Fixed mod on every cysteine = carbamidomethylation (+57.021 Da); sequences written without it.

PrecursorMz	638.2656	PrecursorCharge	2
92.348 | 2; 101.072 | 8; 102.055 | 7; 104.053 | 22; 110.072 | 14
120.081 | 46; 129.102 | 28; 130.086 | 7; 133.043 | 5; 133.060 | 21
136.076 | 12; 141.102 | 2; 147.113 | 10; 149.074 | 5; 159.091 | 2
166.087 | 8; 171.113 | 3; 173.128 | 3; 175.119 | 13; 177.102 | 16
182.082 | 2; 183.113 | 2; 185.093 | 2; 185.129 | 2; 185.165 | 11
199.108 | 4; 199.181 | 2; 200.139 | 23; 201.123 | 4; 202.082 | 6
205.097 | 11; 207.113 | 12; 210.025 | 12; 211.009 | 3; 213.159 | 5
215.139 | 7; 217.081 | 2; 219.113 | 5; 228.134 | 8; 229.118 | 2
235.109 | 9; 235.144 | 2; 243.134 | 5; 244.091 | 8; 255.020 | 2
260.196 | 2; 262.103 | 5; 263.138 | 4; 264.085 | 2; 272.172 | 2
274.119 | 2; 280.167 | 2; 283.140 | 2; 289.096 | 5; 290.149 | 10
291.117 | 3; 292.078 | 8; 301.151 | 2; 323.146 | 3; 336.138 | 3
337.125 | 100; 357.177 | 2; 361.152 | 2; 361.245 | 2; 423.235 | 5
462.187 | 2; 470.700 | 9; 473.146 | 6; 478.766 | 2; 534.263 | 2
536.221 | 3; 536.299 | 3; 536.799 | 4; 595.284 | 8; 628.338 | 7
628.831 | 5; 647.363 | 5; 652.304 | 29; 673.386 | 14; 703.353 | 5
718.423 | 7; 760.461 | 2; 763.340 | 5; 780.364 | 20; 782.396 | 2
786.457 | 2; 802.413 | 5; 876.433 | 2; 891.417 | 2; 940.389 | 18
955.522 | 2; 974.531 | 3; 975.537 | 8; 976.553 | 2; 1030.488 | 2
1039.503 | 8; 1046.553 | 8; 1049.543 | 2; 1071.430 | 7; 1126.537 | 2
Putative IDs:
1) GFMCQGGDFTR: near certain
PTMs: only the fixed ones
Elemental formula: C53H78N16O17S2
Theoretical neutral mass: 1274.5172 Da
Precursor error: -0.5 ppm
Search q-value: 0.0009
Neutral mass: 1274.517 Da
Peptide ends: one end was not made by the enzyme
Annotation: 101.072 -> imm Q, 104.053 -> imm M, 120.081 -> imm F, 133.043 -> imm C(cam), 175.119 -> y1, 177.102 -> a2, 205.097 -> b2, 336.138 -> b3, 423.235 -> y3, 462.187 -> y8-NH3++, 470.700 -> y8++, 536.221 -> y9++, 595.284 -> y5, 652.304 -> y6, 763.340 -> y7-NH3, 780.364 -> y7, 940.389 -> y8, 1071.430 -> y9

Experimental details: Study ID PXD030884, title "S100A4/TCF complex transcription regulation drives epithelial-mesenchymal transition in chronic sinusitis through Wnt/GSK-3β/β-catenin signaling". Organism(s): Homo sapiens. Recorded for this sample: material: nasal mucosa tissue; clinical group: chronic rhinosinusitis. Proteolysis: trypsin. Instrument and fragmentation method: Q Exactive HF, HCD.